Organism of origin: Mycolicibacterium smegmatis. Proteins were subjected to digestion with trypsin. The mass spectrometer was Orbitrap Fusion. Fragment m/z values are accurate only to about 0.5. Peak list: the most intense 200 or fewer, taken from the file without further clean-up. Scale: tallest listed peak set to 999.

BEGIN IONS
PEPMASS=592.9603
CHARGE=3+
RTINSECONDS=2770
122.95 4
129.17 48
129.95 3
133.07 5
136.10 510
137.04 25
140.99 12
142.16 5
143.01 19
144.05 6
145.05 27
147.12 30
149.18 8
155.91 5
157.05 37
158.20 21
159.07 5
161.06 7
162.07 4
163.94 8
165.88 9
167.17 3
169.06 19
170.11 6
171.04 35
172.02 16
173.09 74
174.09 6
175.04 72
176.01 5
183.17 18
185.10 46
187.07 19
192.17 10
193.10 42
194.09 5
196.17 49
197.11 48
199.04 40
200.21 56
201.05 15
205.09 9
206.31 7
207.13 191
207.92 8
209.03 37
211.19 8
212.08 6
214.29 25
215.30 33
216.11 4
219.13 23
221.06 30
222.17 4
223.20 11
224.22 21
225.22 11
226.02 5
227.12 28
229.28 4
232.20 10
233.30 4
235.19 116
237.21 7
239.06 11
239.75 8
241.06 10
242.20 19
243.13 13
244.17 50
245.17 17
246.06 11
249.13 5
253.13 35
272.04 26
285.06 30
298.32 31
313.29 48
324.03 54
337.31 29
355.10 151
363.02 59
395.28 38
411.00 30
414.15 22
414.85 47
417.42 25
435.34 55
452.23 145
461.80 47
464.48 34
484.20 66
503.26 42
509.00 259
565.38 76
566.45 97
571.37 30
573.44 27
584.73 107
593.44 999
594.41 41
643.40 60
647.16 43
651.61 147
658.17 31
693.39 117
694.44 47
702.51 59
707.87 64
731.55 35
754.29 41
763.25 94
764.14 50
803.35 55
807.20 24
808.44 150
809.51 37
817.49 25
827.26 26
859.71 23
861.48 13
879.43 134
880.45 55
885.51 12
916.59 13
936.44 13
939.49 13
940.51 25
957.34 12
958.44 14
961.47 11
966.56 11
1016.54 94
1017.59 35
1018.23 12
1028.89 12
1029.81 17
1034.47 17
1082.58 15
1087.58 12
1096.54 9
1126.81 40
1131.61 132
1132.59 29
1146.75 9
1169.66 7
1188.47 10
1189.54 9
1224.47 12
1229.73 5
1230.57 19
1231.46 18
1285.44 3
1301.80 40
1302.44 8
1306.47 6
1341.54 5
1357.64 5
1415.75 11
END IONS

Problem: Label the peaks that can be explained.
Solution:
ion	m/z
immonium Y	136.10
y9++	509.00
a2	207.13
y7	808.44
y12++	651.61
y4	452.23
y8	879.43
y10	1131.61
y6	693.39
b2	235.19
y10++	566.45
y9	1016.54
y14-H2O++ or y14-NH3++	763.25
y5	565.38
y1	175.04
y13++	707.87
y6 13C	694.44
y12	1301.80
y3	395.28
y7 13C	809.51
y9 13C	1017.59
y10 13C	1132.59
y11	1230.57
y11 13C	1231.46
y8-H2O	861.48

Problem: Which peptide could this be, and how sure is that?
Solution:
1. YAQLAVDHADQLGGYR	almost certain

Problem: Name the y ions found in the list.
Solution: y1, y3, y4, y5, y6, y7, y8, y9, y10, y11, y12 and y13.

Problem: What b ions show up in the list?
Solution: b2.